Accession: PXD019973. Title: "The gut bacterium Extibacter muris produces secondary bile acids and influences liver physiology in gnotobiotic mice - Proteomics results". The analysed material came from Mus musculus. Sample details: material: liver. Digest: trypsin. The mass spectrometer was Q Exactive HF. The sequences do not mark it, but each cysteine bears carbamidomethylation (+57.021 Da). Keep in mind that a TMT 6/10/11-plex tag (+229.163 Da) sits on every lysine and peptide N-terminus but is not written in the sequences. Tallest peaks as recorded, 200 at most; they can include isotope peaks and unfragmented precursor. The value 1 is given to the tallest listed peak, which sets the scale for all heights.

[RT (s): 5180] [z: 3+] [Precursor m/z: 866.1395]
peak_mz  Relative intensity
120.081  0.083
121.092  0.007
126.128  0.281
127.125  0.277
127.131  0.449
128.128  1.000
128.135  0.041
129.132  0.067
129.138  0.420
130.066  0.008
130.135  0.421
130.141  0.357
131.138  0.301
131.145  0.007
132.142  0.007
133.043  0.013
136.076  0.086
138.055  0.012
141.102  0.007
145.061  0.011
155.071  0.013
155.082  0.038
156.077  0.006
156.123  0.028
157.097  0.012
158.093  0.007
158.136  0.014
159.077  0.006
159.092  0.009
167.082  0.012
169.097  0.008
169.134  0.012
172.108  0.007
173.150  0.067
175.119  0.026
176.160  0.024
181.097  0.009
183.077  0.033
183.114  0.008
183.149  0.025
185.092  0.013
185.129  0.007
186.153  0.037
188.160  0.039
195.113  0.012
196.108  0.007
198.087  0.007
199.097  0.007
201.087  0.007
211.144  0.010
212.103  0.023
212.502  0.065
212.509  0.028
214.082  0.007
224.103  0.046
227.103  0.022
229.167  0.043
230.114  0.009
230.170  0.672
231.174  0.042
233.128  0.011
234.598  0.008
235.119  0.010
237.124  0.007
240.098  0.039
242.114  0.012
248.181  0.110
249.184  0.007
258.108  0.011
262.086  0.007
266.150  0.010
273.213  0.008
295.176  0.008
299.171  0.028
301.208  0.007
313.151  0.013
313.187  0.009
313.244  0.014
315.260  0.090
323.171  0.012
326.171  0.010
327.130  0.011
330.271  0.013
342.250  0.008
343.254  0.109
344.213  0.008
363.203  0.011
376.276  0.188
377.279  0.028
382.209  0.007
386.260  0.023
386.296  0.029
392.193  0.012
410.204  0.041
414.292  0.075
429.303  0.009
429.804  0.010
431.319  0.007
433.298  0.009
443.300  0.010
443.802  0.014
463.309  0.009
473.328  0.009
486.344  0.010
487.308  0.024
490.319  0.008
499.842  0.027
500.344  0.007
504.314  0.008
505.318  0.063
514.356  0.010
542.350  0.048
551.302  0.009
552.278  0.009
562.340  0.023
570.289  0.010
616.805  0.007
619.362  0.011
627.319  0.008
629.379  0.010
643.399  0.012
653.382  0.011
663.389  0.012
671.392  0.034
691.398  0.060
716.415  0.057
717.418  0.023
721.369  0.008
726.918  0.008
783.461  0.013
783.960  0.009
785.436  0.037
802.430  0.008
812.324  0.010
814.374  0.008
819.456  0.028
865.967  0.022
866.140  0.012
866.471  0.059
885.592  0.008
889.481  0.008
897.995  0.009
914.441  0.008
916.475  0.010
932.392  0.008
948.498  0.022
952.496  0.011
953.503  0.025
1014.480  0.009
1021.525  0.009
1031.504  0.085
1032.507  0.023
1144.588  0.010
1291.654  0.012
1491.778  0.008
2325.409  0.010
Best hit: LAQENMDLFKEQWEK (near certain, 99%)
Species: Mus musculus; Precursor neutral mass: 2595.397 Da
Peak labels: 120.08 is immonium F, 126.13 is tag reporter, 127.13 is tag reporter, 127.13 is tag reporter, 128.13 is tag reporter, 128.14 is tag reporter, 129.13 is tag reporter, 129.14 is tag reporter, 130.14 is tag reporter, 130.14 is tag reporter, 131.14 is tag reporter, 131.15 is tag reporter, 132.14 is tag reporter+i, 159.09 is immonium W, 230.17 is whole tag, 231.17 is whole tag+i, 315.26 is a1, 343.25 is b1, 376.28 is y1, 377.28 is y1+i, 386.30 is a2, 414.29 is b2, 487.31 is y2-H2O, 505.32 is y2, 514.36 is a3, 542.35 is b3, 643.40 is a4, 653.38 is y6²⁺, 671.39 is b4, 691.40 is y3, 726.92 is y7²⁺, 783.46 is y8²⁺, 783.96 is y8²⁺+i, 785.44 is b5, 802.43 is y4-NH3, 819.46 is y4, 866.14 is precursor³⁺, 889.48 is b11²⁺, 916.48 is b6, 948.50 is y5, 953.50 is b12²⁺, 1014.48 is b7-NH3, 1031.50 is b7, 1032.51 is b7+i, 1144.59 is b8, 1291.65 is b9